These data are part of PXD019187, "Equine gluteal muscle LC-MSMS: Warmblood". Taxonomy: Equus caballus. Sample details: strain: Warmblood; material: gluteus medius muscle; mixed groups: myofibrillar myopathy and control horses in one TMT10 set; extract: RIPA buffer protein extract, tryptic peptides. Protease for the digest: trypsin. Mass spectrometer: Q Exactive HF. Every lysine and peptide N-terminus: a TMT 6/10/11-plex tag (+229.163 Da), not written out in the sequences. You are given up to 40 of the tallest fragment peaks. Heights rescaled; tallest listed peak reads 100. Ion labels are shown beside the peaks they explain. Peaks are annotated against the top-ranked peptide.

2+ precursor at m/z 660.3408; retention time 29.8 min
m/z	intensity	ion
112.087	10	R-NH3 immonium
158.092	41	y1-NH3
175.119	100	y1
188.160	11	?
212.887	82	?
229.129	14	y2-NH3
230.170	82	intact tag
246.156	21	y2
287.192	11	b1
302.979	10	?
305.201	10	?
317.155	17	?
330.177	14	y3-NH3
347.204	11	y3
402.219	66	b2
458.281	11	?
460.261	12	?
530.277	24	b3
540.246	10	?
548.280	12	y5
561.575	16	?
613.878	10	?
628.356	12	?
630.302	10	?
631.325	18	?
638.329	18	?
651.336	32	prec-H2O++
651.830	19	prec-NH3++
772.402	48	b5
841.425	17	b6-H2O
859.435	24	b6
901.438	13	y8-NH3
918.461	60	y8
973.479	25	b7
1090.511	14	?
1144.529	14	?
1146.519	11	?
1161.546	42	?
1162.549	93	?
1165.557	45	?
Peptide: GDQELSNTAR 99%
Modified residues: only the fixed ones; Chemical formula: C50[13C]4H91N16[15N]O21; Theoretical neutral mass: 1318.6680 Da; Error: -0.7 ppm; Source protein: Titin (TTN, A0A5F5PKC5); Protein's organism: Equus caballus; Measured neutral mass: 1318.667 Da